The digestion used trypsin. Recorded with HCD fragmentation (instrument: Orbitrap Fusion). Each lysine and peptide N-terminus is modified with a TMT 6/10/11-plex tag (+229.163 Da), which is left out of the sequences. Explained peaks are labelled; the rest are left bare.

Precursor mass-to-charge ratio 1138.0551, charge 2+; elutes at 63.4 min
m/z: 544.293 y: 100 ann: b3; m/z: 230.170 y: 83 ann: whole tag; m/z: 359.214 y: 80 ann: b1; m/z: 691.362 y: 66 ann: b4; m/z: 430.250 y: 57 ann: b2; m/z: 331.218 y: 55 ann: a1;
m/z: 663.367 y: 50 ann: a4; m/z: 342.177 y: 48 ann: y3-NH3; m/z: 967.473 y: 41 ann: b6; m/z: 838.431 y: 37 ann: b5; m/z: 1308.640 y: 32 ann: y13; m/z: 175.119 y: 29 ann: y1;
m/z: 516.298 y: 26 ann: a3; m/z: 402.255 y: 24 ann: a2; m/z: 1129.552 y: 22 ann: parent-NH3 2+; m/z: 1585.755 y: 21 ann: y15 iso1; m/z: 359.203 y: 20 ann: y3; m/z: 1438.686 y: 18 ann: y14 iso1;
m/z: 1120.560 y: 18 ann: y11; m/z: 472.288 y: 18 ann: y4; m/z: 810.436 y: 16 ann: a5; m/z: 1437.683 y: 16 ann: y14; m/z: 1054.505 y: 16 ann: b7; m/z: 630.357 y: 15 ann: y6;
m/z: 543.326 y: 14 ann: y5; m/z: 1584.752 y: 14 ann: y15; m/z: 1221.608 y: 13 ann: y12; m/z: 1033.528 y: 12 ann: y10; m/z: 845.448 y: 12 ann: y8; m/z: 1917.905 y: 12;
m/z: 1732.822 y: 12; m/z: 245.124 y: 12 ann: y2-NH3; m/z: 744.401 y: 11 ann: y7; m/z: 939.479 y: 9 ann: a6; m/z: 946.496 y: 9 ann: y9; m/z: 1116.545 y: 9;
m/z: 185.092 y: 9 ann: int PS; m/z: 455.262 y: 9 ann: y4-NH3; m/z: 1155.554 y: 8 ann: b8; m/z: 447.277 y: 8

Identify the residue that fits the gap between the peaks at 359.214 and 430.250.
The gap is 71.036, which matches alanine (A), residue mass 71.037.

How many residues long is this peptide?
Its length is 19 residues.

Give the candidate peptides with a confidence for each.
  EANFFESTSSTTNSALPSR (prob. 99%)

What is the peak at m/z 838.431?
The ion b5 accounts for m/z 838.431: the first 5 residues (EANFF), charge 1+.

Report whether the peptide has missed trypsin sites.
The peptide contains none.